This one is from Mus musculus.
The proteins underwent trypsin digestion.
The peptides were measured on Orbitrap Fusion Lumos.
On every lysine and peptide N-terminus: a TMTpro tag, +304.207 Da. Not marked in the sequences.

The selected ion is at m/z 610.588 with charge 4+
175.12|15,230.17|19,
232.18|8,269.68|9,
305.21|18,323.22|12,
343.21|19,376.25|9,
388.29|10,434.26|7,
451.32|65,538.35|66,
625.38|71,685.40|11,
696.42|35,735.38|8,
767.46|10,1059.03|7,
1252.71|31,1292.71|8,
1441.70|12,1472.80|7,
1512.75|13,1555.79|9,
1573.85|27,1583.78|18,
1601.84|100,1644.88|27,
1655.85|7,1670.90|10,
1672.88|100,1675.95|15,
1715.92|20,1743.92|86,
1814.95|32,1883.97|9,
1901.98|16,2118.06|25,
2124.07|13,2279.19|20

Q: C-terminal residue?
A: Lysine, i.e. K.

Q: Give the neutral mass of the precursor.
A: 2438.323 Da, calculated as (m/z − 1.00728) × 4.

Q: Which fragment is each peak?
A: 451.32 is y1; 538.35 is y2; 269.68 is y2(2+); 625.38 is y3; 696.42 is y4; 767.46 is y5; 434.26 is b1; 1252.71 is b5; 1472.80 is b7; 1601.84 is b8; 1672.88 is b9; 1743.92 is b10; 1814.95 is b11; 1901.98 is b12; 1292.71 is b6-NH3; 1655.85 is b9-NH3; 1883.97 is b12-H2O; 1573.85 is a8; 1644.88 is a9; 1715.92 is a10; 305.21 is cleaved tag

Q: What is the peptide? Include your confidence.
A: EKRDDGYEAAASSK
Confidence: very strong

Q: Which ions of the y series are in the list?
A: y1, y2, y3, y4 and y5.

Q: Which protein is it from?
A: U4/U6.U5 tri-snRNP-associated protein 1 (Sart1, Q9Z315), residues 96 to 109.